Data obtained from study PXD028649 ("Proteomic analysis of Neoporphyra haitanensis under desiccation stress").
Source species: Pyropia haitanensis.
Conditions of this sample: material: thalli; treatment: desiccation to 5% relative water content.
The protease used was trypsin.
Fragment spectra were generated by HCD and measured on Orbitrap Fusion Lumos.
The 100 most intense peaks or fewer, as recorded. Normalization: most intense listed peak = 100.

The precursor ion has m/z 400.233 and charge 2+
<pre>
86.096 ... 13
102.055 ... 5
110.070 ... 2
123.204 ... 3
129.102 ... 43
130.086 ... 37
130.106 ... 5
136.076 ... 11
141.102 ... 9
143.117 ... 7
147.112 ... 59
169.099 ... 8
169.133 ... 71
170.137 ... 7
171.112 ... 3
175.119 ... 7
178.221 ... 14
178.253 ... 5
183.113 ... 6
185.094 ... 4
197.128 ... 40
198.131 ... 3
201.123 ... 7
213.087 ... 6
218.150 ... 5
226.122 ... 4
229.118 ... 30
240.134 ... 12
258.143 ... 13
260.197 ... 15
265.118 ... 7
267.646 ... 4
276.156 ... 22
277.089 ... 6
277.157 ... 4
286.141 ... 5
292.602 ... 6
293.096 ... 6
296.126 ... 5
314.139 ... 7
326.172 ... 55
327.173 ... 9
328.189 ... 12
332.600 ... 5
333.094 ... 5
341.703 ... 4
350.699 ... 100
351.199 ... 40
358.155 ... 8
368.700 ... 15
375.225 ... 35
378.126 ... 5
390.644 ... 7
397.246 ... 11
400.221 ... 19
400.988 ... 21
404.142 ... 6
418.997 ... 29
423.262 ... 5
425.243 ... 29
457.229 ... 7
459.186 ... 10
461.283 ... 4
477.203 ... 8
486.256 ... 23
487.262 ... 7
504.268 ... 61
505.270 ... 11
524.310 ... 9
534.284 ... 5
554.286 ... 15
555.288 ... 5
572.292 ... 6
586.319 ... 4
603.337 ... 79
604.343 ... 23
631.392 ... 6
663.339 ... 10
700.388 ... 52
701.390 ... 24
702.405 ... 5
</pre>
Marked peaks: 147.112: y1 +K, 276.156: y2 +E, 375.225: y3 +V, 504.268: y4 +E, 603.337: y5 +V, 700.388: y6 +P, 350.699: y6++, 197.128: b2 +VP, 425.243: b4 +VE, 524.310: b5 +V, 129.102: y1-H2O, 130.086: y1-NH3, 258.143: y2-H2O, 486.256: y4-H2O, 169.133: a2, 397.246: a4, 201.123: int. VE-CO, 229.118: int. VE, 326.172: int. PVE, 328.189: int. VEV, 457.229: int. VEVE, 554.286: int. PVEVE, 102.055: immonium E, 130.106: y1-H2O isotope, 170.137: a2 isotope, 198.131: b2 isotope, 277.157: y2 isotope, 327.173: int. PVE isotope, 351.199: y6++ isotope, 487.262: y4-H2O isotope, 505.270: y4 isotope, 555.288: int. PVEVE isotope, 604.343: y5 isotope, 701.390: y6 isotope
Plausible peptides:
1. VPVEVEK (prob. 99%)
Modified residues: none; Theoretical neutral mass: 798.4487 Da; Explained intensity: 72%; Cleavages seen: 6 of 6